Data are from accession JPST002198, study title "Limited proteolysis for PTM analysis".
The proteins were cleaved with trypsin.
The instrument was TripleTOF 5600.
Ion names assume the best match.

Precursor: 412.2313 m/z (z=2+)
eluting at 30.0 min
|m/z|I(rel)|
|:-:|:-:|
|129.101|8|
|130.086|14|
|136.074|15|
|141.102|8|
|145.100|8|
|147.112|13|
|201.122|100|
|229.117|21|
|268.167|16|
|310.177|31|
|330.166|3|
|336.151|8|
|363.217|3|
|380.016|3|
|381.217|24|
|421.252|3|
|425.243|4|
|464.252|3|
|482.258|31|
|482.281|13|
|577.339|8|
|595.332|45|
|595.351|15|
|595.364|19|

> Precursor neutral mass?
Using (m/z − 1.00728) × 2, the mass is 822.448 Da.

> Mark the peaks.
| m/z | ion |
|---|---|
| 147.112 | y1 |
| 310.177 | y2 |
| 381.217 | y3 |
| 482.258 | y4 |
| 595.351 | y5 |
| 229.117 | b2 |
| 129.101 | y1-H2O |
| 130.086 | y1-NH3 |
| 464.252 | y4-H2O |
| 577.339 | y5-H2O |
| 425.243 | b4-H2O |
| 201.122 | a2 |
| 136.074 | Imm-Y |

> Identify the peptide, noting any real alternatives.
DLLTAYK
Certainty: 99%
Not ruled out: nothing close

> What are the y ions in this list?
y1, y2, y3, y4 and y5.

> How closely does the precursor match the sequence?
Calculated m/z 412.2316 implies an error of -0.8 ppm.

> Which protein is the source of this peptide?
Ribonucleoside-diphosphate reductase 1 subunit alpha (nrdA, P00452, Escherichia coli), residues 717 to 723.